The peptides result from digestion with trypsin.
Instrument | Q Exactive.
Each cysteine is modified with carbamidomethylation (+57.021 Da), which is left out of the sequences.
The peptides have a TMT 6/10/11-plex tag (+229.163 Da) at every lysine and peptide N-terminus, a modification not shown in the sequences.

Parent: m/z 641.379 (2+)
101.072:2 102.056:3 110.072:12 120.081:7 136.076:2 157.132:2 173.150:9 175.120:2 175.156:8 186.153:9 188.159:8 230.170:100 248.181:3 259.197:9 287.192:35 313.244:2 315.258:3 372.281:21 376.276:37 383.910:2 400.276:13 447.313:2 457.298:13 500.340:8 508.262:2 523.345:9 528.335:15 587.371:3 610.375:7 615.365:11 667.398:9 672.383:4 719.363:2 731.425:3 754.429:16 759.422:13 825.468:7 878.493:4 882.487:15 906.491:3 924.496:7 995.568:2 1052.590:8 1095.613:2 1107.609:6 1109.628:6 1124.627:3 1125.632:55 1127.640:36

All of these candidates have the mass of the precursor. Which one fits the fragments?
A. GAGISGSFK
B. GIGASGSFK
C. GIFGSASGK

Answer: B
Looking at matched b and y ions, we get 12 for A, 16 for B and 6 for C.

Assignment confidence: 99%
Ions assigned: y1+ at 376.276 | y2+ at 523.345 | y3+ at 610.375 | y4+ at 667.398 | y5+ at 754.429 | y6+ at 825.468 | y7+ at 882.487 | y8+ at 995.568 | b1+ at 287.192 | b2+ at 400.276 | b3+ at 457.298 | b4+ at 528.335 | b5+ at 615.365 | b6+ at 672.383 | b7+ at 759.422 | b8+ at 906.491 | a1+ at 259.197 | a2+ at 372.281 | a4+ at 500.340 | a5+ at 587.371 | a7+ at 731.425 | a8+ at 878.493 | immonium F at 120.081 | tag ion at 230.170